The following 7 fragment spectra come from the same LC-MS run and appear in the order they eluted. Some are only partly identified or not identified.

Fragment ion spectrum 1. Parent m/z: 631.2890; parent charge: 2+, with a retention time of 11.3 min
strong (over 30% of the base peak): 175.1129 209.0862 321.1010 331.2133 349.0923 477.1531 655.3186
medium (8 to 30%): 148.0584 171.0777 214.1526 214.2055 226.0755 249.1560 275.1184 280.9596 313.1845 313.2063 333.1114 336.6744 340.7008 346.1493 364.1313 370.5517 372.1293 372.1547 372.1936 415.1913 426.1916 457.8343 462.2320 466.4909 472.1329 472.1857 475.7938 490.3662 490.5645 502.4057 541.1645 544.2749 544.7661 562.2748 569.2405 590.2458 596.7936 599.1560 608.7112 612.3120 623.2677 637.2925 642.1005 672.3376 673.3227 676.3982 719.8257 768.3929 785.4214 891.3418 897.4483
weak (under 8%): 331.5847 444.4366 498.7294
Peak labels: 175.1129: y1 +R | 331.2133: y2 +R | 672.3376: y5 +PED | 336.6744: y5²⁺ | 785.4214: y6 +L | 544.2749: y8²⁺ +C[+71.0371]Q | 349.0923: b2 +C[+71.0371]C[+71.0371] | 477.1531: b3 +Q | 590.2458: b4 +L | 313.2063: y2-H2O | 655.3186: y5-NH3 | 768.3929: y6-NH3 | 321.1010: a2
Sequences that fit:
  C[+71.0371]C[+71.0371]QLPEDRR: fairly confident, 90%

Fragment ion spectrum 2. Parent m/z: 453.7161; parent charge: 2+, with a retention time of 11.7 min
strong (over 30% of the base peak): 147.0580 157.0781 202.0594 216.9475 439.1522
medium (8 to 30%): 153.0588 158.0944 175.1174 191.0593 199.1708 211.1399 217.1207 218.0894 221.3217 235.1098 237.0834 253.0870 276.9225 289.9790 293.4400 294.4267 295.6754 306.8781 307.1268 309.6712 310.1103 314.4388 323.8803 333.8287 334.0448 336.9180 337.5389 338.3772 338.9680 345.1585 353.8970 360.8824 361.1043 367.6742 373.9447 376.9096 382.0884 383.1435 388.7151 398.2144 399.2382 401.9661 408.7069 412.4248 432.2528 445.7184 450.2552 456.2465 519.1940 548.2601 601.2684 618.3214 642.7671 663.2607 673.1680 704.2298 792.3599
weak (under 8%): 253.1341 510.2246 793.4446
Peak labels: none
Sequences that fit: unidentified

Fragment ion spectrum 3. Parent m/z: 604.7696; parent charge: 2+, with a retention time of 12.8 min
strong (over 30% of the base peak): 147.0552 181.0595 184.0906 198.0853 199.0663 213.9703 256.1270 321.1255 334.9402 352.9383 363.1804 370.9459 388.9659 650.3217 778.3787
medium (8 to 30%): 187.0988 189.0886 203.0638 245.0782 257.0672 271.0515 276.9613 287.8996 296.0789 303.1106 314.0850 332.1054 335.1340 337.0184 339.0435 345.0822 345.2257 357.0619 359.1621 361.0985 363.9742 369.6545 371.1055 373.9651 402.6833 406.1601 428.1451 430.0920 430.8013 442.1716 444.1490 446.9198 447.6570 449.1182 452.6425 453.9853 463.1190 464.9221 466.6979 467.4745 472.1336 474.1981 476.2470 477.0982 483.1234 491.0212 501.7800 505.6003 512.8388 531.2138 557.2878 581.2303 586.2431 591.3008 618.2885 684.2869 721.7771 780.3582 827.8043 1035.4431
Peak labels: 363.1804: y3 +DTK | 650.3217: y5 +C[+71.0371]L | 778.3787: y7 +GA | 332.1054: b3 +ESD | 199.0663: b2-H2O | 189.0886: a2
Sequences that fit:
  ESDVGAC[+71.0371]LDTK: fairly confident, 90%

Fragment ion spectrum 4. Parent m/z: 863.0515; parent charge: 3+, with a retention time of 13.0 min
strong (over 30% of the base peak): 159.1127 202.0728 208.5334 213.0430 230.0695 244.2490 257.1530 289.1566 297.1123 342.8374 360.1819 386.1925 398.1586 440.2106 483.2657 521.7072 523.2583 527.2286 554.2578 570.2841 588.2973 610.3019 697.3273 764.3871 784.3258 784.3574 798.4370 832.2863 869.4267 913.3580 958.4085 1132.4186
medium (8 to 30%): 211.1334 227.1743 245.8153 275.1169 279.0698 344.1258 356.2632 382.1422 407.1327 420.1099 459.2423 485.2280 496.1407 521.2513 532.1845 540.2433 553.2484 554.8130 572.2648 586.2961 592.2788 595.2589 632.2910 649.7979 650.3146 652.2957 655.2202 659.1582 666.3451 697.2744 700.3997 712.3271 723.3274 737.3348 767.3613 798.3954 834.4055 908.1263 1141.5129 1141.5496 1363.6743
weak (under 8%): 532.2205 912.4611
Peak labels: 289.1566: y2 +NR | 523.2583: y4 +YA | 610.3019: y5 +S | 697.3273: y6 +S | 784.3574: y7 +S | 958.4085: y8 +C[+71.0371] | 1132.4186: y9 +C[+71.0371] | 257.1530: b2 +KQ | 386.1925: b3 +E | 588.2973: b5 +TT | 798.4370: b7 +PI | 912.4611: b8 +N | 1141.5496: b10 +DN | 592.2788: y5-H2O | 570.2841: b5-H2O | 1141.5129: b20-NH3²⁺ | 440.2106: internal-PIND | 554.2578: internal-PINDN
Sequences that fit:
  KQETTPINDNVSQC[+71.0371]C[+71.0371]SSSYANR: fairly confident, 90%

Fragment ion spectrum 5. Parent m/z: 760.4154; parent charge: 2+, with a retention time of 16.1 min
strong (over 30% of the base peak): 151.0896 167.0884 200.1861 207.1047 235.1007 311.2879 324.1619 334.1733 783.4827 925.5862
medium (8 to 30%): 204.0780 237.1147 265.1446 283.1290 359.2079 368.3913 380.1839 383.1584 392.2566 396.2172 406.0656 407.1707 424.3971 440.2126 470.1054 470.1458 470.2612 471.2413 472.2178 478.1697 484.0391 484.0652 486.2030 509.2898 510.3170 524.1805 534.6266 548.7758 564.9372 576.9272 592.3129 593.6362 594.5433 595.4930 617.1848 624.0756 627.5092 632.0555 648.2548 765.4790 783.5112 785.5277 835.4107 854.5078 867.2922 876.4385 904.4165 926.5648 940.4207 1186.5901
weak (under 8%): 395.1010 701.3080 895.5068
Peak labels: 783.5112: y8 | 392.2566: y8²⁺ | 925.5862: y10 +AA | 235.1007: b2 +SF | 334.1733: b3 +V | 207.1047: a2
Sequences that fit:
  SFVC[+71.0371]SAAPGGALLKK: fairly confident, 90%

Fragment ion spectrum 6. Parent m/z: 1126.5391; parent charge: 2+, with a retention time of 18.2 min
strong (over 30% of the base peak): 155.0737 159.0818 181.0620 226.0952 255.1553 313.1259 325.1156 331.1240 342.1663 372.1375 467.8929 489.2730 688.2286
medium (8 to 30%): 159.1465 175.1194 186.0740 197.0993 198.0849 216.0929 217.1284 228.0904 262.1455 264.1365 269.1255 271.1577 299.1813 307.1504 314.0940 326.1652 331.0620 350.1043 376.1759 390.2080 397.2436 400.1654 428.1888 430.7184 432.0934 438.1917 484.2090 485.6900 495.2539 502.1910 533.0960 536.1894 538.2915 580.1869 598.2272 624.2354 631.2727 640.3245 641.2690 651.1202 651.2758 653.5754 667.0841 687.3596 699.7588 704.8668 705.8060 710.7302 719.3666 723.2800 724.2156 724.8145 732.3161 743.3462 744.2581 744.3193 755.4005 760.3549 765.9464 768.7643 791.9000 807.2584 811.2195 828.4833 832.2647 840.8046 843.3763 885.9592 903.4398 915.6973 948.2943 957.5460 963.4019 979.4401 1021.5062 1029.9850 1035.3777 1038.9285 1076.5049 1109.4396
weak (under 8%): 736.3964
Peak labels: 175.1194: y1 +R | 262.1455: y2 +S | 390.2080: y3 +Q | 489.2730: y4 +V | 957.5460: y9 | 216.0929: b2 +QS | 331.1240: b3 +D | 198.0849: b2-H2O | 313.1259: b3-H2O | 314.0940: b3-NH3 | 641.2690: b6-H2O | 963.4019: b8-NH3
Sequences that fit:
  QSDINTC[+71.0371]FGEEGANLIVQSR: fairly confident, 90%

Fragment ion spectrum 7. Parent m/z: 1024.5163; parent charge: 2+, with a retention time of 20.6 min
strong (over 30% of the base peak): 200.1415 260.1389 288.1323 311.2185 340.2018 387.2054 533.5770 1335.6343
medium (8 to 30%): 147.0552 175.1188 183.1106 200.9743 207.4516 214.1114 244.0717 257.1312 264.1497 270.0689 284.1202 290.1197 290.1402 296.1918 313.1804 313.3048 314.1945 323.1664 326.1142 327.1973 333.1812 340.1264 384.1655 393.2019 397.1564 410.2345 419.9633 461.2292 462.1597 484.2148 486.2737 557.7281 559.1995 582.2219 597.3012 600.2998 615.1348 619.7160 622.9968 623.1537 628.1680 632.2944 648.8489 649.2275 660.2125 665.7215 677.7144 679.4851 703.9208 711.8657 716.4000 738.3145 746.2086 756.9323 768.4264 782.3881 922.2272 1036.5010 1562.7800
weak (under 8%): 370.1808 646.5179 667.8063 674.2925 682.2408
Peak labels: 175.1188: y1 +R | 1036.5010: y9 | 1335.6343: y12 +PSD | 1562.7800: y14 +NL | 288.1323: b2 +C[+71.0371]L | 387.2054: b3 +V | 486.2737: b4 +V | 600.2998: b5 +N | 147.0552: a1 | 260.1389: a2 | 313.1804: internal-VVN | 327.1973: internal-VNL
Sequences that fit:
  C[+71.0371]LVVNLPSDSSLSVTWTR: fairly confident, 90%

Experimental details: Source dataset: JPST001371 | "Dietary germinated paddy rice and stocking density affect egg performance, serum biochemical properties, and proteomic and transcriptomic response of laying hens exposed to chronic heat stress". Serum proteins reduced with DTT, alkylated with iodoacetamide, trypsin-digested; nanoLC on C18 (30 min gradient) coupled to Bruker impact II Q-TOF, positive-mode CID MS/MS; each sample injected in triplicate. Recorded for this sample: organism: Gallus gallus; strain: Hy-line Brown; material: serum; heat stress: chronic cyclic 27-35 °C; method: nanoLC-MS/MS Q-TOF positive mode. Protein digestion was performed with trypsin.